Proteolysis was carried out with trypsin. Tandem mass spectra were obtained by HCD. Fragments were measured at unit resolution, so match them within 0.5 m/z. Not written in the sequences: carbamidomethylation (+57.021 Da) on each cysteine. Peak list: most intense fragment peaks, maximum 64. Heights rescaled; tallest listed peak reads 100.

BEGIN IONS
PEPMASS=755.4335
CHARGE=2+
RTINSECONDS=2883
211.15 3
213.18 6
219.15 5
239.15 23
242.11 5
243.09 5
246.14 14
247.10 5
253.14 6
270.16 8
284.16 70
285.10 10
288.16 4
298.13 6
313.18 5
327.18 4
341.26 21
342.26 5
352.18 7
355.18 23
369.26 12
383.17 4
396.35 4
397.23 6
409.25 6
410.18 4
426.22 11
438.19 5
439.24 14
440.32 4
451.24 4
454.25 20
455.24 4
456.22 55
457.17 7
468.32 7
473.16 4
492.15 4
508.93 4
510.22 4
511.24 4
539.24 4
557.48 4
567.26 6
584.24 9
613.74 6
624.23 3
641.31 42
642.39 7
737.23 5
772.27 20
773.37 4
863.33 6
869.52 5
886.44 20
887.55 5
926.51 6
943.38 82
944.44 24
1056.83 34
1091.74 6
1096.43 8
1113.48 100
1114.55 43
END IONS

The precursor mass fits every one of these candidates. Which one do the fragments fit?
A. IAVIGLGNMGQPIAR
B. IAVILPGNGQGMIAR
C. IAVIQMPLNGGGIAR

Option A. How many b and y ions match? 18 for A, 7 for B and 7 for C.

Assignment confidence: 99%
Fragment annotation: 246.14 y2, 284.16 b3, 341.26 y3-H2O, 369.26 a4, 397.23 b4, 426.22 a5, 438.19 y4-H2O, 439.24 y4-NH3, 440.32 y4-NH3+i, 454.25 b5, 455.24 b5+i, 456.22 y4, 457.17 y4+i, 539.24 a6, 584.24 y5, 613.74 y12^2, 641.31 y6, 642.39 y6+i, 772.27 y7, 773.37 y7+i, 869.52 b9, 886.44 y8, 887.55 y8+i, 926.51 b10, 943.38 y9, 944.44 y9+i, 1096.43 y11-NH3, 1113.48 y11, 1114.55 y11+i